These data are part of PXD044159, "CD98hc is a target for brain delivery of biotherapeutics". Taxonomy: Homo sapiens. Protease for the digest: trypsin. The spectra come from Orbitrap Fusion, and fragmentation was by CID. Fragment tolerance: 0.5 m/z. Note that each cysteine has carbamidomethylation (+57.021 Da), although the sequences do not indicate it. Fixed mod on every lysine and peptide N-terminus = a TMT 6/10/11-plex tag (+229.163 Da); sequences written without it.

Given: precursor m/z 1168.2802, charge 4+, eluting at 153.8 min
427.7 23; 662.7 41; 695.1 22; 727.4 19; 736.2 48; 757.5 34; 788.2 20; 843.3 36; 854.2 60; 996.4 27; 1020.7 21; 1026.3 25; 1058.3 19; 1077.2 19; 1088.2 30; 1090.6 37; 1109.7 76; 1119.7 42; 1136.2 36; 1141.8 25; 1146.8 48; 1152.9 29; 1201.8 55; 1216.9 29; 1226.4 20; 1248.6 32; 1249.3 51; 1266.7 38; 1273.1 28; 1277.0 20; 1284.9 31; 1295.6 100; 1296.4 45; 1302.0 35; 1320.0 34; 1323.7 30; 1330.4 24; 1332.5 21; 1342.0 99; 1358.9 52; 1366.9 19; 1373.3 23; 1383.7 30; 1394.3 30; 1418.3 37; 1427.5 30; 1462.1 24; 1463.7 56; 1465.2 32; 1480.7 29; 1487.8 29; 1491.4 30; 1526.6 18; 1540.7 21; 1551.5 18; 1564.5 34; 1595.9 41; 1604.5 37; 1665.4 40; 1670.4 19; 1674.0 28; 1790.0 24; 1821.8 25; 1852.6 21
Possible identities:
1. QMLCTCLGNGVSCQETAVTQTYGGNSNGEPCVLPFTYNGR - 0.60
Neutral mass: 4669.092 Da
Peak assignments: 854.2 (y7), 1463.7 (b11), 1665.4 (b29-H2O++), 1604.5 (y29++), 1302.0 (y24++), 757.5 (y6), 1284.9 (b21++), 1323.7 (y11), 1216.9 (y22++), 1480.7 (y27++ or b25++), 1674.0 (b29++ or y31-NH3++), 1821.8 (b14-NH3), 427.7 (y7++), 1852.6 (b32++), 1226.4 (y10), 1366.9 (b22++)